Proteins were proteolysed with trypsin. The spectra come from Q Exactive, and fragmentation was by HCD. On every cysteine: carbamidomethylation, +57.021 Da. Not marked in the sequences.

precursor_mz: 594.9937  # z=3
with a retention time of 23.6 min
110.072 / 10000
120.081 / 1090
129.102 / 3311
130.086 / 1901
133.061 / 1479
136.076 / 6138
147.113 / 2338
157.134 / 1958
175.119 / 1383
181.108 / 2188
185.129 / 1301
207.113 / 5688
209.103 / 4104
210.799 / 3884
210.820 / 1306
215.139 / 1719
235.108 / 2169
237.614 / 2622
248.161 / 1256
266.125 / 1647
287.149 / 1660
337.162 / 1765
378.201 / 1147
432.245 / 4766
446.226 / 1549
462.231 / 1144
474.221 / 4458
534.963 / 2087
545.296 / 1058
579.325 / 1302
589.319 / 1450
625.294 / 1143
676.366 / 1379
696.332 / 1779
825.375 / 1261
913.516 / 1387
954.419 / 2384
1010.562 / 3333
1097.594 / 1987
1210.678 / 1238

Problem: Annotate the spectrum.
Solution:
147.11: y1 +K
248.16: y2 +T
432.25: y4 +PS
913.52: y8
1010.56: y9 +P
1097.59: y10 +S
1210.68: y11 +L
209.10: b2 +HA
337.16: b4 +AG
474.22: b5 +H
237.61: b5++
287.15: b6++ +V
676.37: b13++
129.10: y1-H2O
130.09: y1-NH3
378.20: b8-H2O++
181.11: a2
446.23: a5
589.32: prec-NH3+++
266.13: internal AGH
579.33: internal PPLRD
110.07: imm(H)

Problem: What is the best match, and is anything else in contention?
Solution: HAAGHVLSPPLRDPSTK
Certainty: firm
Other candidates: -

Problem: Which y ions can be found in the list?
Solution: y1, y2, y4, y8, y9, y10 and y11.

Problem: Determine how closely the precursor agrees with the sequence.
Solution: Calculation gives m/z 594.9918, hence an error of +3.1 ppm.

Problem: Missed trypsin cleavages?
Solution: 1 (after R12).

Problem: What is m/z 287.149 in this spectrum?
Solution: That's b6++ at m/z 287.149, in other words the first 6 residues (HAAGHV), charge 2+.